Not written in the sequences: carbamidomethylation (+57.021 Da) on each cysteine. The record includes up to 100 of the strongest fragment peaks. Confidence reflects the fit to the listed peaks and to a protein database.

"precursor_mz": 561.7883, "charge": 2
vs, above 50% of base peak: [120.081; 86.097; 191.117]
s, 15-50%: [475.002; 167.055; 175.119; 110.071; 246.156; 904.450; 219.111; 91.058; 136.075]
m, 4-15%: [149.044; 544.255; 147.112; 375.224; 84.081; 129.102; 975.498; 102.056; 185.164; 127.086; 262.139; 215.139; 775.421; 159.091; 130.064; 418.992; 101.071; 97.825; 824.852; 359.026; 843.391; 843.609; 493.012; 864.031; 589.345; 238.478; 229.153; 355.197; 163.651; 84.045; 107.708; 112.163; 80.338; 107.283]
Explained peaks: {"147.112": "y1 +K", "262.139": "y2 +D", "375.224": "y3 +L", "589.345": "y5 +TL", "775.421": "y7 +DA", "904.450": "y8 +E", "975.498": "y9 +A", "219.111": "b2 +FA", "129.102": "y1-H2O", "191.117": "a2", "215.139": "internal TL", "84.045": "imm(E-H2O)", "84.081": "imm(K-NH3)", "86.097": "imm(L/I)", "102.056": "imm(E)", "120.081": "imm(F)"}
First choice: FAEDATLLDK [near certain]
Mods: none
Share of listed intensity explained: 51%
Bonds covered: 7 of 9
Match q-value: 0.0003

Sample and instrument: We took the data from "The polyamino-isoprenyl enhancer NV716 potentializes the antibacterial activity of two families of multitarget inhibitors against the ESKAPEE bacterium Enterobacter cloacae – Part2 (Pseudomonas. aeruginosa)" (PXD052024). Biological source: Pseudomonas aeruginosa BWHPSA046. Sample conditions: strain: PAO1; material: total cell lysate; extract: streptavidin enrichment of desthiobiotin-clicked proteins. Digestion enzyme: trypsin. Data acquired on Q Exactive Plus. These are deconvoluted peaks, so an ion of higher charge, the precursor included, can appear at its 1+ m/z.